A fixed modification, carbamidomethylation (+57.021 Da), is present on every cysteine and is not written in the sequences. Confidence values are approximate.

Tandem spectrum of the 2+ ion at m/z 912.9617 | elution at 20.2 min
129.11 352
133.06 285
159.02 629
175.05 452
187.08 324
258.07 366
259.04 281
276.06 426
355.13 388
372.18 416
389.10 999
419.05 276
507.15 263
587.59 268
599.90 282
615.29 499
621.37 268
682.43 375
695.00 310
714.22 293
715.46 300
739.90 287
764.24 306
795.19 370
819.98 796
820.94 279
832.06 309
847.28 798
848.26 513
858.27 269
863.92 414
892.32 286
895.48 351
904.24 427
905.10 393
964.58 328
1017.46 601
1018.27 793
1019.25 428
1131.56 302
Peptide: SVCDGTDKTFVLINQK (0.90)
Modified residues: only the fixed ones
Elemental formula: C78H129N21O27S
Monoisotopic mass: 1823.9087 Da
Error: +0.1 ppm
Cleavages seen: 6 of 15
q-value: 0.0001
Source protein: Chaperonin containing TCP1 subunit 6 (CCT6, Q9VXQ5)
Position in protein: 282-297
Residues the ladder does not order: S1-V2, G5-F10, N14-K16
Peaks accounted for:
y3 389.10
y5 615.29
y6 714.22
y12(2+) 682.43
y13(2+) 739.90
y14(2+) 819.98
b2 187.08
y1-H2O 129.11
a2 159.02
parent-H2O(2+) 904.24

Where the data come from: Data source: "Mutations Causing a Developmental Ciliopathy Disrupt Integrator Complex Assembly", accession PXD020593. The study's record names Drosophila melanogaster and Homo sapiens. Experimental condition: strain: S2. Enzyme used for proteolysis: trypsin. The instrument was Orbitrap Fusion. Low-resolution MS/MS; allow 0.5 m/z on fragment masses.